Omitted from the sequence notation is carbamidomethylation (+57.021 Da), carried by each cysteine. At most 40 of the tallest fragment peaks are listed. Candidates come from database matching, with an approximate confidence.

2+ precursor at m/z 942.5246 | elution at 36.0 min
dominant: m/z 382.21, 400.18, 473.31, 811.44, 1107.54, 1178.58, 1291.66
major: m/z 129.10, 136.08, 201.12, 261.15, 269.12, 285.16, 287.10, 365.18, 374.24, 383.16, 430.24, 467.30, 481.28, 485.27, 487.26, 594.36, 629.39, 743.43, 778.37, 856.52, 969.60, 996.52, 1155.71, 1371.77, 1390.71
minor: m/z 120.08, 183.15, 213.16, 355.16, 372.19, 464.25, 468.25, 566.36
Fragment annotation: y2 +NK = 261.15, y3 +L = 374.24, y4 +V = 473.31, y6 +GV = 629.39, y7 +N = 743.43, y8 +I = 856.52, y9 +L = 969.60, y11 +SV = 1155.71, y13 +SE = 1371.77, b3 +IGN = 285.16, b4 +D = 400.18, y1-H2O = 129.10, b4-NH3 = 383.16, a4 = 372.19, int. GND = 287.10
Top candidate: IGNDLSESVLINGVVLNK - very strong
Modifications: none | Theoretical neutral mass: 1883.0364 Da | Mass error: -0.9 ppm | Share of listed intensity explained: 38% | Bond coverage: 11 of 17 | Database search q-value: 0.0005 | Source protein: T-complex protein 1, epsilon subunit (H312_01045, A0A059F2H0) | Residues: 204-221 | Organism: Anncaliia algerae | Measured neutral mass: 1883.035 Da

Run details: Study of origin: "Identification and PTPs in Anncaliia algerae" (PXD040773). Organism(s): Anncaliia algerae. Conditions of this sample: material: purified polar tubes from germinated spores; extract: sequential extract: 2.5% SDS, then 2.5% SDS with 100 mM DTT. Protease used: trypsin. Instrument: Q Exactive HF (fragmentation by HCD).